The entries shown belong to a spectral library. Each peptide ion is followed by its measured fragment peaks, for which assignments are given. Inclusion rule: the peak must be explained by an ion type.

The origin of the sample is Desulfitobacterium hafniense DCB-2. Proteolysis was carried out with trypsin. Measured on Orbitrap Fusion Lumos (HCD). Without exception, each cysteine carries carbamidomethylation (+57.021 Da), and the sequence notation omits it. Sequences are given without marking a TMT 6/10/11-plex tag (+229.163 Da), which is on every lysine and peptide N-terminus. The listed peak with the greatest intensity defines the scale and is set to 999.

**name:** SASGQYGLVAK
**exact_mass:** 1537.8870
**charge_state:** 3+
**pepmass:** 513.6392
Ion m/z      intensity    Ion
--------------------------------------
101.072      12           imm Q
136.077      531          imm Y
143.119      61           int. GL-CO
171.114      28           int. GL
186.089      28           int. GQ
193.099      13           int. YG-CO
221.094      43           int. YG
230.172      195          tag ion
289.210      13           a1
317.206      57           b1
334.179      11           int. YGL
360.248      26           a2
376.280      380          y1
388.244      105          b2
447.281      21           a3
447.318      999          y2
457.266      53           b3-H2O
475.277      184          b3
504.304      21           a4
532.299      216          b4
546.388      451          y3
632.364      212          a5
642.348      23           b5-H2O
659.473      58           y4
660.359      722          b5
716.495      81           y5
795.429      55           a6
823.424      109          b6
852.450      24           a7
863.420      33           b7-NH3
879.560      11           y6
880.445      396          b7
965.536      36           a8
993.531      44           b8
Estimated probability: 99%

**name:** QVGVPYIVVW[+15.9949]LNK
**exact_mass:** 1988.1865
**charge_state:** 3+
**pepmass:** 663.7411
Ion m/z      intensity    Ion
--------------------------------------
230.171      297          tag ion
233.130      122          int. PY-CO
261.125      169          int. PY
302.151      25           int. VW[+15.9949]
358.231      112          b1
374.209      68           int. PYI
376.278      194          y1
457.300      78           b2
472.309      17           y2-H2O
473.295      34           y2-NH3
490.321      436          y2
493.800      22           y6-NH3++
514.322      273          b3
585.395      159          y3-H2O
603.406      303          y3
613.390      999          b4
710.439      20           b5
787.470      277          y4-H2O
805.481      163          y4
845.513      92           a6
873.508      706          b6
904.550      130          y5
958.596      43           a7
986.592      224          b7
1003.619     61           y6
1085.661     112          b8
Estimated probability: 90%